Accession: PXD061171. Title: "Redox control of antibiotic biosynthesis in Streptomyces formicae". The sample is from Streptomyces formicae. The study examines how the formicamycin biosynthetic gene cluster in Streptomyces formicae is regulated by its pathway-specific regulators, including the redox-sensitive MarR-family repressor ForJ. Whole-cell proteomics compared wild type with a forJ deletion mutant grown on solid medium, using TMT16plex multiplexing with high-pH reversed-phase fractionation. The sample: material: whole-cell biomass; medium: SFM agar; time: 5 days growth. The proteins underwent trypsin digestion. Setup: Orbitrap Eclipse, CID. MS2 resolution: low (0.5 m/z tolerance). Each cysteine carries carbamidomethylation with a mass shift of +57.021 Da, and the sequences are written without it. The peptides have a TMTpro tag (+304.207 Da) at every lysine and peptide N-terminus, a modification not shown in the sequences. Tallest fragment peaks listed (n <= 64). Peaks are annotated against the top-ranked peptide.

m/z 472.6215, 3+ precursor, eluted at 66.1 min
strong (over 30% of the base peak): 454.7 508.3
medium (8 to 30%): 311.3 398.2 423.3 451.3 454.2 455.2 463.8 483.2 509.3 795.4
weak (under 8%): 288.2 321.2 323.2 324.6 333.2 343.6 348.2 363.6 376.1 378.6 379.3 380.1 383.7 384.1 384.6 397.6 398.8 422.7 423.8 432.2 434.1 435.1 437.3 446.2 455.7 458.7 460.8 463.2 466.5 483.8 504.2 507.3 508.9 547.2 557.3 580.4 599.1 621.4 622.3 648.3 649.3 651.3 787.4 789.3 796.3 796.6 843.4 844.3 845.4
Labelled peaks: 451.3 = y1 +K; 508.3 = y2 +G; 621.4 = y3 +L; 311.3 = y3++; 648.3 = b5; 795.4 = b6 +F; 398.2 = b6++; 454.7 = b7++ +L; 348.2 = a1; 483.2 = b8++ or y7-H2O++; 622.3 = y3 isotope; 649.3 = b5 isotope; 796.3 = b6 isotope
Suggested sequence: AGASGFLGK 0.98
PTMs: only the fixed ones
Formula: C52[13C]14H108N12[15N]4O17
Calculated monoisotopic mass: 1414.8429 Da
Bonds covered: 4 of 8
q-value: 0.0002
Measured neutral mass: 1414.843 Da
Order not shown by the fragments: A1-G5